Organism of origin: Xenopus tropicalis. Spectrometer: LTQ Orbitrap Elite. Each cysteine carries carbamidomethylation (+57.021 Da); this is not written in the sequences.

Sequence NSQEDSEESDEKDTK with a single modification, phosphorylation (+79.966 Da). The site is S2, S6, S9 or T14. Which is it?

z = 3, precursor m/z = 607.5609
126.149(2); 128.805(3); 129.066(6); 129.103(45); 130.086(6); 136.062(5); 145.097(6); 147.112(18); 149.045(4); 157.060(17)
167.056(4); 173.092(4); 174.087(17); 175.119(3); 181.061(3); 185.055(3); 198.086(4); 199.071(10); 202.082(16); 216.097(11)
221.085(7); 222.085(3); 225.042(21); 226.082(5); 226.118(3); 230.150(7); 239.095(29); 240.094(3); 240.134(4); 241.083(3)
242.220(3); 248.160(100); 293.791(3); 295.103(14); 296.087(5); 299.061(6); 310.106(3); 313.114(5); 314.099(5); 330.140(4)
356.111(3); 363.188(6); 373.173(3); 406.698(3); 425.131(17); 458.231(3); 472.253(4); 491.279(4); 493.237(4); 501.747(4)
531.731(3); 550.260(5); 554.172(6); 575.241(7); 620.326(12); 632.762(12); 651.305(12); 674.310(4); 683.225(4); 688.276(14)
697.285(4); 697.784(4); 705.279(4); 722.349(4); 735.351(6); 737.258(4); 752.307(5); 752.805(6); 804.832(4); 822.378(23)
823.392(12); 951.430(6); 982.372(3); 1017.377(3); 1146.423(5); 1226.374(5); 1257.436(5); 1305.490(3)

It is on S6, making the peptide NSQEDS[Phospho]EESDEKDTK. Placement on S6 fits y7 at 822.378 and y8 at 951.430; placement on S9 does not. When tested against b2 at 202.082 and b3 at 330.140, the placement at S6 holds and the placement at S2 does not. y2 at 248.160, y5 at 620.326 and y7 at 822.378 can be explained by S6 but not by T14.

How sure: firm, 98%
Fragment annotation: 129.103 y1-H2O, 130.086 y1-NH3, 147.112 y1, 173.092 y3-H2O++, 174.087 a2, 185.055 b2-NH3, 198.086 int. SQ-H2O, 202.082 b2, 216.097 int. SQ, 230.150 y2-H2O, 248.160 y2, 313.114 b3-NH3, 330.140 b3, 363.188 y3, 373.173 int. DEK, 491.279 y4, 531.731 y9-H2O++, 575.241 y10-H3PO4++, 620.326 y5, 632.762 y11-H3PO4++, 697.285 y12-H3PO4++, 697.784 y12-H3PO4++ isotope, 735.351 y6, 737.258 y12-H2O++, 804.832 y14-H3PO4++, 822.378 y7, 823.392 y7 isotope, 951.430 y8